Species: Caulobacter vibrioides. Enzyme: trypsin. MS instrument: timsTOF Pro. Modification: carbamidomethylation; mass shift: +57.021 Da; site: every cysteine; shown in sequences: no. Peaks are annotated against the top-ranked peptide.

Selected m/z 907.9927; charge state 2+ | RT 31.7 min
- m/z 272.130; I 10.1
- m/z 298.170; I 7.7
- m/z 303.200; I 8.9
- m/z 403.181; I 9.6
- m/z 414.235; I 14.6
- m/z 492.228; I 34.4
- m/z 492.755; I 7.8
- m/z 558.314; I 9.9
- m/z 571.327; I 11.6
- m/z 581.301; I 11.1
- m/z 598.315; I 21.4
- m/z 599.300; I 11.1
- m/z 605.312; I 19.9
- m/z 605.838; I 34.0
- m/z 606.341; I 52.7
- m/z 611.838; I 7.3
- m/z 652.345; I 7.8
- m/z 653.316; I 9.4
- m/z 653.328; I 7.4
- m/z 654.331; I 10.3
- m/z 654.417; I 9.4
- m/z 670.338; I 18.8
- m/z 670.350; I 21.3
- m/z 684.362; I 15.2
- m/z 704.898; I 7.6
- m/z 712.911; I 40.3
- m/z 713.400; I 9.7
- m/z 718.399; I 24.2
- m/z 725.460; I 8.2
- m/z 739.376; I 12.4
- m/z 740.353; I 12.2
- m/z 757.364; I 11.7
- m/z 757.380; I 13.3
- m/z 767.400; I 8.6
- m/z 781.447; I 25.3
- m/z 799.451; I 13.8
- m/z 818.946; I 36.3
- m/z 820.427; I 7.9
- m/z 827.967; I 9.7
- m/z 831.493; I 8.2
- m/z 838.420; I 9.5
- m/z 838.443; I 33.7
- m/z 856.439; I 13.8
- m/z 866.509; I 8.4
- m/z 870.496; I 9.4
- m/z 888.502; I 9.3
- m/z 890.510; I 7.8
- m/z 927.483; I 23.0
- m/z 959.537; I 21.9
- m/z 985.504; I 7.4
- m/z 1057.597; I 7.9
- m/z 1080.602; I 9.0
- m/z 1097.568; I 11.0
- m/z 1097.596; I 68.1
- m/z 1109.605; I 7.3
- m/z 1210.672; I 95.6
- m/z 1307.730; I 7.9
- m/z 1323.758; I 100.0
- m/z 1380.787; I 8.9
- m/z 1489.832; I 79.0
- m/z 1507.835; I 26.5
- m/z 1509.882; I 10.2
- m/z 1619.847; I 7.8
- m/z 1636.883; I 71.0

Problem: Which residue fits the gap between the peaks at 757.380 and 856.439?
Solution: The step is 99.059; valine (V) has residue mass 99.068 and matches it.

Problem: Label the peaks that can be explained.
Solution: int(TTEA) at 403.18; b4 at 414.24; y5 at 492.23; b6-H2O at 581.30; y6 at 605.31; b7-H2O at 652.35; b7-NH3 at 653.33; b7 at 670.35; y7 at 718.40; b8-H2O at 739.38; b8-NH3 at 740.35; b8 at 757.38; b9-H2O at 838.44; b9 at 856.44; y9-H2O at 870.50; y9 at 888.50; b10 at 927.48; y10 at 959.54; b12 at 1097.60; b13 at 1210.67; b14 at 1323.76; b16-H2O at 1507.84; b17-H2O at 1636.88

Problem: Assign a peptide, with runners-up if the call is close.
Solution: TALQNAASVAGLLITTEAA
Match confidence: almost certain, 99%

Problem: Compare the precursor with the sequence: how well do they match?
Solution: Compared with the calculated m/z (907.9965), the error amounts to -4.2 ppm.

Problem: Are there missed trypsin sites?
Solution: There are none.

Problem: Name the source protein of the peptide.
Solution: Chaperonin GroEL (groEL, P0CAT9), residues 503 to 521.

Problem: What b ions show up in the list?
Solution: b4, b7, b8, b9, b10, b12, b13 and b14.